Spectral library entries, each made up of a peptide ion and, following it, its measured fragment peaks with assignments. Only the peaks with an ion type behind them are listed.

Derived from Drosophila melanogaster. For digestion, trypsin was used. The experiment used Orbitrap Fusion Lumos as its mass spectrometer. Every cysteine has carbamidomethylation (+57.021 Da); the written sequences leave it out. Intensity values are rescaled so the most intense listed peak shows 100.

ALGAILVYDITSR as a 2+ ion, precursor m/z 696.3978
```text
* 966.523:100.0 = y8
* 853.440:57.6 = y7
* 754.371:48.4 = y6
* 1079.606:44.7 = y9
* 1207.662:42.6 = y11
* 313.187:27.1 = b4
* 242.149:19.0 = b3
* 426.272:13.3 = b5
* 157.133:9.2 = a2
* 398.276:8.5 = a5
* 591.310:8.2 = y5
* 285.192:7.9 = a4
* 476.283:7.8 = y4
* 539.356:5.1 = b6
* 1150.652:4.4 = y10
* 355.234:4.3 = internal LGAI
* 185.128:4.1 = b2
* 511.357:3.1 = a6
* 363.195:1.8 = y3
* 638.420:1.7 = b7
* 136.074:1.4 = Imm-Y
* 214.156:1.1 = a3
* 227.174:1.1 = internal IL
```
Estimated confidence: 99%

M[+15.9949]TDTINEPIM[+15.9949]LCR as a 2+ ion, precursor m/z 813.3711
```text
* 1048.496:100.0 = y8
* 805.404:97.1 = y6
* 934.433:32.2 = y7
* 1161.569:31.0 = y9
* 465.162:23.3 = b4
* 1262.631:19.8 = y10
* 249.089:19.0 = b2
* 1377.656:18.8 = y11
* 447.153:18.4 = b4-H2O
* 595.267:9.9 = y4
* 300.121:7.9 = b3-CH4SO
```
Estimated confidence: 99%

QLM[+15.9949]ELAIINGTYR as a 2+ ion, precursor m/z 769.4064
```text
* 907.495:100.0 = y8
* 836.461:54.8 = y7
* 723.378:43.3 = y6
* 1149.623:43.0 = y10
* 1020.580:38.8 = y9
* 1296.651:31.0 = y11
* 501.202:28.2 = b4-NH3
* 610.294:22.8 = y5
* 372.158:21.4 = b3-NH3
* 614.286:11.3 = b5-NH3
* 214.154:10.2 = a2
* 685.324:9.4 = b6-NH3
* 277.085:9.0 = internal M[+15.9949]E
* 496.250:7.5 = y4
* 702.349:6.8 = b6
* 518.230:5.8 = b4
* 242.148:5.6 = b2
* 613.301:4.8 = b5-H2O
* 1131.618:4.6 = y10-H2O
* 224.137:3.7 = b2-H2O
* 684.326:3.7 = b6-H2O
* 389.184:3.4 = b3
* 890.458:3.3 = y8-NH3
* 500.224:3.3 = b4-H2O
* 631.320:3.1 = b5
* 175.119:2.4 = y1
* 371.174:2.2 = b3-H2O
* 136.075:2.0 = Imm-Y
```
Estimated confidence: 99%

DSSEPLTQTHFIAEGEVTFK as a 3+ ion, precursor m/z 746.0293
```text
* 1817.940:100.0 = y16
* 1607.791:16.8 = y14
* 1799.917:9.3 = y16-H2O
* 2034.002:7.3 = y18
* 880.440:6.6 = y8
* 1928.961:6.0 = y17-H2O
* 272.088:5.0 = b3-H2O
* 1140.594:3.5 = y10
* 1277.639:3.4 = y11
* 1017.518:3.4 = y18²⁺
* 993.518:2.7 = y9
* 199.070:2.7 = internal SE-H2O
* 860.939:2.7 = y15²⁺
* 809.403:2.4 = y7
* 175.070:2.4 = a2
* 217.082:2.3 = internal SE
* 401.125:2.1 = b4-H2O
* 294.181:2.1 = y2
* 1378.688:2.0 = y12
* 680.349:1.9 = y6
* 203.065:1.6 = b2
* 395.231:1.6 = y3
* 419.137:1.4 = b4
* 494.301:1.3 = y4
* 795.391:1.3 = y14-H2O²⁺
* 740.345:1.3 = precursor-NH3³⁺
* 678.350:1.3 = internal PLTQTH
* 639.323:1.1 = y11²⁺
```
Estimated confidence: 99%